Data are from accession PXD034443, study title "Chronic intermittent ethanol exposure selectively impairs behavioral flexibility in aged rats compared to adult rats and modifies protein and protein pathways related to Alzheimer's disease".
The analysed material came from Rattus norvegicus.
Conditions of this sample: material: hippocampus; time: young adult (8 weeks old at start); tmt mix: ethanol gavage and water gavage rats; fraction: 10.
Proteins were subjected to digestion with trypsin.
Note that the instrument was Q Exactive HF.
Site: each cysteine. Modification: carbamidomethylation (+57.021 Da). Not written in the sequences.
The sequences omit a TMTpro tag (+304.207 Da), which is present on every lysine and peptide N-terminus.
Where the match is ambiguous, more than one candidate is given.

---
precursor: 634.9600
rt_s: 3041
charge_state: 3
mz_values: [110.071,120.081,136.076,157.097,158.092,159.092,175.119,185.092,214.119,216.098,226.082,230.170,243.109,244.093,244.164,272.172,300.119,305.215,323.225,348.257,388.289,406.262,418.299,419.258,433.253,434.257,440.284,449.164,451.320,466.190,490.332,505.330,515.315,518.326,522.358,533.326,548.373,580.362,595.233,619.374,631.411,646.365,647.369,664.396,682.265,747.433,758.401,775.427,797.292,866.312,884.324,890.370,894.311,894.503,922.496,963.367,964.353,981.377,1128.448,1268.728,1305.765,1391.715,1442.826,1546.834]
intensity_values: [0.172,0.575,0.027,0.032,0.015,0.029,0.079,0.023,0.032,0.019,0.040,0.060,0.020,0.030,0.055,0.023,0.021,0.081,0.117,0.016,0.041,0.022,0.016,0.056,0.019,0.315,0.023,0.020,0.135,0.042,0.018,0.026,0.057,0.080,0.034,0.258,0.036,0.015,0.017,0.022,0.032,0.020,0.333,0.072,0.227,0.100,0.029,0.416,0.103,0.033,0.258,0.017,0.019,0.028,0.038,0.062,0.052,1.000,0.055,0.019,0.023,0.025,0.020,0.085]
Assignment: EVNQFPSDSECMR - 99%
Precursor mass error: +0.5 ppm; Matched intensity: 76%; Bond coverage: 11 of 12; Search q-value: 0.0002; Species: Rattus norvegicus; Order not fixed by the main ion series: C11-M12
Labelled peaks:
120.081,imm. F
157.097,internal-PS-CO
158.092,y(1)-NH3
175.119,y(1)
185.092,internal-PS
214.119,internal-VN
243.109,internal-NQ
300.119,internal-PSD
305.215,tag ion
406.262,a(1)
434.257,b(1)
449.164,y(3)-NH3
466.190,y(3)
505.330,a(2)
515.315,b(2)-H2O
533.326,b(2)
595.233,y(4)
619.374,a(3)
647.369,b(3)
682.265,y(5)
747.433,a(4)
758.401,b(4)-NH3
775.427,b(4)
797.292,y(6)
866.312,y(7)-H2O
884.324,y(7)
894.503,a(5)
922.496,b(5)
963.367,y(8)-H2O
964.353,y(8)-NH3
981.377,y(8)
1128.448,y(9)